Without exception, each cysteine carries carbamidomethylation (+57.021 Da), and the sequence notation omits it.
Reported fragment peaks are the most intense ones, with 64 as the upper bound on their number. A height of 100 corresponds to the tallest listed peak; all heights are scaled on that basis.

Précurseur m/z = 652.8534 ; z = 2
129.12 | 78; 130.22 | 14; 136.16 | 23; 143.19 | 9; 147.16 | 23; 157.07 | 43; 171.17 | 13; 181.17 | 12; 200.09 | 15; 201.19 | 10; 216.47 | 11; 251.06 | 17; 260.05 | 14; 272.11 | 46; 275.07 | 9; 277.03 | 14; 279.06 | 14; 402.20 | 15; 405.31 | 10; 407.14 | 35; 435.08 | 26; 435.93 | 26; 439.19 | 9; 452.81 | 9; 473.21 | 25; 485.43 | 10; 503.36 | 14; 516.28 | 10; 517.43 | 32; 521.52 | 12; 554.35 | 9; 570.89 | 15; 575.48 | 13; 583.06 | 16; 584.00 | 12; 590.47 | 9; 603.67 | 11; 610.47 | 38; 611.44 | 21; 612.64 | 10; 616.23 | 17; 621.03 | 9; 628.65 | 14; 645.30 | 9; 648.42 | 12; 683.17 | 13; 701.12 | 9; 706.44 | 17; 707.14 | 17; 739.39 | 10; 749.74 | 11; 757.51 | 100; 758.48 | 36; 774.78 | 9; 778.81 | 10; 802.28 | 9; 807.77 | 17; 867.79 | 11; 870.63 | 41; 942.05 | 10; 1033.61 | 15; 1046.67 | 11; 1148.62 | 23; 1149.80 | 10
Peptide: GVDYIFHAAALK (confidence 0.99)
Modifications: none
Theoretical neutral mass: 1303.6925 Da
Intensity explained: 52%
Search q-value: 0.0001
Source protein: UDP-glucose 4-epimerase (capD, A0A2N9ALR5)
Residues: 73-84
Order not shown by the fragments: G1-V2
Peak annotations:
- 757.51: y7+
- 129.12: a2+
- 272.11: b3+
- 157.07: b2+
- 870.63: y8+
- 610.47: y6+
- 758.48: y7+ 13C
- 407.14: a4+
- 517.43: y9++
- 435.08: b4+
- 473.21: y5+
- 147.16: y1+
- 1148.62: y10+
- 136.16: Y immonium
- 402.20: y4+
- 1033.61: y9+
- 260.05: y2+
- 1149.80: y10+ 13C

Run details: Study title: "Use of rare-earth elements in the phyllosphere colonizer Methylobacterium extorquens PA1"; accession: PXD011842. In terms of species, the sample is from Methylorubrum extorquens PA1. The proteins underwent trypsin digestion. Spectra were acquired by HCD fragmentation; the instrument was Orbitrap Fusion. Low-resolution MS/MS; allow 0.5 m/z on fragment masses.